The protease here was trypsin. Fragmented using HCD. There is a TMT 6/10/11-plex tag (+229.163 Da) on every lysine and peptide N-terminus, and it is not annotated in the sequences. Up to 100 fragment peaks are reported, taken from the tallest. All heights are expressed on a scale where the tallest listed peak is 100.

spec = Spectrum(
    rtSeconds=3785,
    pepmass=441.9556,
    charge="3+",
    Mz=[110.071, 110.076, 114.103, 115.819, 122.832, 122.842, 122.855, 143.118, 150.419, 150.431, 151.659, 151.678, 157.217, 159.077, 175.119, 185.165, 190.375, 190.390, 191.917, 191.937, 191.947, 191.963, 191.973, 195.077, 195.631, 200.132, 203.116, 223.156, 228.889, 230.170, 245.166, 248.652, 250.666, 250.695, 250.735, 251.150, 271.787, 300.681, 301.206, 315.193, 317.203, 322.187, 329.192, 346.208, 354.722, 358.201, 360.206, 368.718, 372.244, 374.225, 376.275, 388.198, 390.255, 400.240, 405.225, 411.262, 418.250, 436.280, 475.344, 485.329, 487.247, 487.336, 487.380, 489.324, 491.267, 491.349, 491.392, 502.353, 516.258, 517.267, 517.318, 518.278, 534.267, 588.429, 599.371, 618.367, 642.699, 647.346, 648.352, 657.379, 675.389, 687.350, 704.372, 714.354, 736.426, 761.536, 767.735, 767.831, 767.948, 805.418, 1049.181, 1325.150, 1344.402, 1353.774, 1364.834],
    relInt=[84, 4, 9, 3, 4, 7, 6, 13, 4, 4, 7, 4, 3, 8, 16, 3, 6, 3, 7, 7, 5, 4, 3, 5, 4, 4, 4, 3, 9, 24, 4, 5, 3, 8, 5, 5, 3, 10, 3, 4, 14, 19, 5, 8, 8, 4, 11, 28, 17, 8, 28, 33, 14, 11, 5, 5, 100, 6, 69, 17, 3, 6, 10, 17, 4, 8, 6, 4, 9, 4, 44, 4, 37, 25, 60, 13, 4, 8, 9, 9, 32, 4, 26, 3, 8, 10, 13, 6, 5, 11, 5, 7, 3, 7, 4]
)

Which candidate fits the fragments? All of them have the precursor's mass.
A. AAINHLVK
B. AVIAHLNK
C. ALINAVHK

Option A: AAINHLVK. Matched fragment ions of the b and y series: 9 for A, 2 for B and 2 for C.

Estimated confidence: very high
Matched peaks: 110.07 is H immonium, 230.17 is intact tag, 301.21 is b1, 360.21 is b5-NH3++, 368.72 is b5++, 372.24 is b2, 376.28 is y1, 436.28 is p-NH3+++, 475.34 is y2, 485.33 is b3, 588.43 is y3, 599.37 is b4, 736.43 is b5